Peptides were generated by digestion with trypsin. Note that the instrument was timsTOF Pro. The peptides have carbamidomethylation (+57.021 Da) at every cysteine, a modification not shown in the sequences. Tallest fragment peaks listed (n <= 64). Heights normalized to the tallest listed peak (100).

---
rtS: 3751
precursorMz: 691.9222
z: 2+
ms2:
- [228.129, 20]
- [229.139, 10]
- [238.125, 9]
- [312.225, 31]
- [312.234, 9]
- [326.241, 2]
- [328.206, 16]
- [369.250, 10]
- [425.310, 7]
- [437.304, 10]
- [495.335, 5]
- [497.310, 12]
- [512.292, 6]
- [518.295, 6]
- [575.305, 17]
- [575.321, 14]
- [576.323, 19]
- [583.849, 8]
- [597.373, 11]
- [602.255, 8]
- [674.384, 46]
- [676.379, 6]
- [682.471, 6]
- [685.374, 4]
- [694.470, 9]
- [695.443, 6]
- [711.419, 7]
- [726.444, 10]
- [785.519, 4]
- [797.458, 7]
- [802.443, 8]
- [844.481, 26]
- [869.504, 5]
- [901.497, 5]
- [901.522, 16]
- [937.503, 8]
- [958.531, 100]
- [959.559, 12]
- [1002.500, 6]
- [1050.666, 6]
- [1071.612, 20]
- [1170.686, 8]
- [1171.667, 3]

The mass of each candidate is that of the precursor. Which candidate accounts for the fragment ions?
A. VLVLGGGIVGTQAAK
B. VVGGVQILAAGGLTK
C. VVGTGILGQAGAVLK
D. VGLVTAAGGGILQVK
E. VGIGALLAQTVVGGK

A; VLVLGGGIVGTQAAK. Looking at matched b and y ions, we get 10 for A, 0 for B, 0 for C, 1 for D and 1 for E.

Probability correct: 0.99
Fragment assignments: {"518.30": "y5", "575.32": "y6 +G", "674.38": "y7 +V", "844.48": "y9 +GI", "901.52": "y10 +G", "958.53": "y11 +G", "1071.61": "y12 +L", "1170.69": "y13 +V", "312.23": "b3 +VLV", "425.31": "b4 +L"}